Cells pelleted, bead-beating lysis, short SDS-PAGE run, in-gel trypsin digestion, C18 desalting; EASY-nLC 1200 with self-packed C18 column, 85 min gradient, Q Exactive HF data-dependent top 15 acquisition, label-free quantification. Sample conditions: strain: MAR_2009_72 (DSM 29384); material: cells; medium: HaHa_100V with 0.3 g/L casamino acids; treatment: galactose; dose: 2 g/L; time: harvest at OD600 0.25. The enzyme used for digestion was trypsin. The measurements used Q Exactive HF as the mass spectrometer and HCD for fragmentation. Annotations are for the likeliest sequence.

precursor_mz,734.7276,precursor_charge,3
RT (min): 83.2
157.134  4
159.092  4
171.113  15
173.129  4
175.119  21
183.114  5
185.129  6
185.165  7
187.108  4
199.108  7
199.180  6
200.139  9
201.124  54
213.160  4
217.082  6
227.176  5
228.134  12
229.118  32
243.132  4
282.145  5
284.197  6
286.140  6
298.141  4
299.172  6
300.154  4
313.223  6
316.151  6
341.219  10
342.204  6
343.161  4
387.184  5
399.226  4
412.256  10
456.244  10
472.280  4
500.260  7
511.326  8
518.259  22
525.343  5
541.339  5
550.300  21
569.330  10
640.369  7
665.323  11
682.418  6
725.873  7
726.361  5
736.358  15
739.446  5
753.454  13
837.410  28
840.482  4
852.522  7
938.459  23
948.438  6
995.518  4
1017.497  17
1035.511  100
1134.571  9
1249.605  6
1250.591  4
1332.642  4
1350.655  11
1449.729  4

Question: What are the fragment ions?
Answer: [(157.13, "internal LA-CO"), (171.11, "internal IG"), (175.12, "y1"), (185.13, "internal LA"), (199.11, "internal PT"), (199.18, "internal II-CO"), (201.12, "a2"), (217.08, "internal TD"), (227.18, "internal II"), (228.13, "internal IGG"), (229.12, "b2"), (282.15, "internal PTT-H2O"), (284.20, "internal IIG"), (298.14, "internal VTD-H2O"), (300.15, "internal PTT"), (316.15, "internal VTD"), (341.22, "internal IIGG"), (342.20, "b3"), (399.23, "b4"), (456.24, "b5"), (518.26, "y9++"), (550.30, "y4"), (569.33, "b6"), (665.32, "y5"), (682.42, "b7"), (736.36, "y6"), (753.45, "b8"), (837.41, "y7"), (852.52, "b9"), (938.46, "y8"), (1017.50, "y9-H2O"), (1035.51, "y9"), (1134.57, "y10"), (1249.61, "y11"), (1332.64, "y12-H2O"), (1350.66, "y12"), (1449.73, "y13")]

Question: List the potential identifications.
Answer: DIIGGILAVTDVPTTADFLDR
Probability: 99%